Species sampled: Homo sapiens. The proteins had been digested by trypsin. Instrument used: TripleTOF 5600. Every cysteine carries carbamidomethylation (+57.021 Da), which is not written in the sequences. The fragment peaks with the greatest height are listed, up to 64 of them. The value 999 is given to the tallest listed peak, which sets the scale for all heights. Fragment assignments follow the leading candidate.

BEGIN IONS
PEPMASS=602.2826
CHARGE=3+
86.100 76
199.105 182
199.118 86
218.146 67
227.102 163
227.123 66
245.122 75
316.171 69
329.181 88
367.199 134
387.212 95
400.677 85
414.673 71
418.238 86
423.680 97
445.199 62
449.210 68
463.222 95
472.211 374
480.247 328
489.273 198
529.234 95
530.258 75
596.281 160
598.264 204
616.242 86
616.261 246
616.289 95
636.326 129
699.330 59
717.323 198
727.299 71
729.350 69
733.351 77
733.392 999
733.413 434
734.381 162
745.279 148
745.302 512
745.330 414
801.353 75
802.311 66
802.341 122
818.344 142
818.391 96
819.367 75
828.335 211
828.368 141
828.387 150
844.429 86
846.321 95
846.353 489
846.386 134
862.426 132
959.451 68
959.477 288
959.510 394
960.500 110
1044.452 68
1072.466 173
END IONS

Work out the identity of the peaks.
218.146 y2, 489.273 y5, 636.326 y6, 733.392 y7, 367.199 y7++, 862.426 y8, 959.477 y9, 480.247 y9++, 472.211 b4, 529.234 b5, 616.261 b6, 745.302 b7, 846.353 b8, 423.680 b8++, 1072.466 b10, 329.181 y3-H2O, 844.429 y8-H2O, 598.264 b6-H2O, 727.299 b7-H2O, 828.335 b8-H2O, 414.673 b8-H2O++, 1044.452 a10, 596.281 prec-H2O+++, 199.105 internal TP, 227.102 internal PE

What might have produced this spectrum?
#1 READGSETPEPFAAEAK 99%

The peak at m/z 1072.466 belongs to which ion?
It is b10 at m/z 1072.466: the first 10 residues (READGSETPE), charge 1+.